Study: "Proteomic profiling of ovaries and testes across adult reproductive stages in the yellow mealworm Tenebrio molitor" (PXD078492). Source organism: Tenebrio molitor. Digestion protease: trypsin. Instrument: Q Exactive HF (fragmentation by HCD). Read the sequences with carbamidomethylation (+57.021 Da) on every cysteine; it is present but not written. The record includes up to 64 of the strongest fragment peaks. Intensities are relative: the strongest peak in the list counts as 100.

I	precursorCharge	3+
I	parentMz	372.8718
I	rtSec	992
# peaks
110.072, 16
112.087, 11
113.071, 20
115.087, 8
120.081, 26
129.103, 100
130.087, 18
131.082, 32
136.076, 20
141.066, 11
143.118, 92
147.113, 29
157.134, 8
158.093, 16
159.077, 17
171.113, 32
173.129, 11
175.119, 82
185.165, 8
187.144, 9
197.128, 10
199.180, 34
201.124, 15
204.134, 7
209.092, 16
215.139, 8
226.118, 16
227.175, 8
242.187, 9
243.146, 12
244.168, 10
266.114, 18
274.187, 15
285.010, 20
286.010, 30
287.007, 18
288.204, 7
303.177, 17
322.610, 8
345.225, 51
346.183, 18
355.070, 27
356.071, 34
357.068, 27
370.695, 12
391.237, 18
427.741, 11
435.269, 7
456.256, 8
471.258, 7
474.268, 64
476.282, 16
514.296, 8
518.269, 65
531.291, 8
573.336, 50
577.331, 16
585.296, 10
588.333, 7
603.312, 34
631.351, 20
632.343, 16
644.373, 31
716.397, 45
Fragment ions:
mz,ion
175.119,y1 +R
274.187,y2 +V
345.225,y3 +A
474.268,y4 +E
603.312,y5 +E
716.397,y6 +L
159.077,b2 +GT
514.296,b5 +NKL
158.093,y1-NH3
456.256,y4-H2O
585.296,y5-H2O
471.258,y8-NH3²⁺
141.066,b2-H2O
131.082,a2
112.087,immonium R-NH3
Putative peptide: GTNKLEEAVR 99%
Formula: C46H81N15O17
Error: +0.1 ppm
Intensity explained: 28%
Bond coverage: 7 of 9
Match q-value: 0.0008
Species: Tenebrio molitor
Precursor neutral mass: 1115.594 Da
Residues the ladder does not order: G1-T2, N3-K4